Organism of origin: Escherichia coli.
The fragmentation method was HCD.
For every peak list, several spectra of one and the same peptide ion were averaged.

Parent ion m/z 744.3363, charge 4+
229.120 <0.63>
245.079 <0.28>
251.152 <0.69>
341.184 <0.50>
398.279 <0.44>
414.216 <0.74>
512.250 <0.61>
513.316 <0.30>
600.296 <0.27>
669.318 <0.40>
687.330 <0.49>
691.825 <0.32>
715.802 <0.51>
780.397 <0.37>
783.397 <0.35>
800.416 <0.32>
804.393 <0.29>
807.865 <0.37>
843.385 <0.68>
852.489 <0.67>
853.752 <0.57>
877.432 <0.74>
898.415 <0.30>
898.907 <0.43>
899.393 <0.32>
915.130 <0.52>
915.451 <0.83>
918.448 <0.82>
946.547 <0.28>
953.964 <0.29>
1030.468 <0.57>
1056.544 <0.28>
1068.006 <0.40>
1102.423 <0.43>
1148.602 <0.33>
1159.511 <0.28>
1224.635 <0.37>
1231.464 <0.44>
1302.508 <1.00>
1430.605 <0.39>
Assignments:
mz,ion
251.152,b2 +LH
414.216,b3 +Y
600.296,b4 +W
687.330,b5 +S
800.416,b6 +L
1030.468,b8 +DD
1159.511,b9 +E
669.318,b5-H2O
Peptide call: LHYWSLDDEQAAIKAESCDDCGTYLK 90%
Intensity explained: 20% | Bonds covered: 7 of 25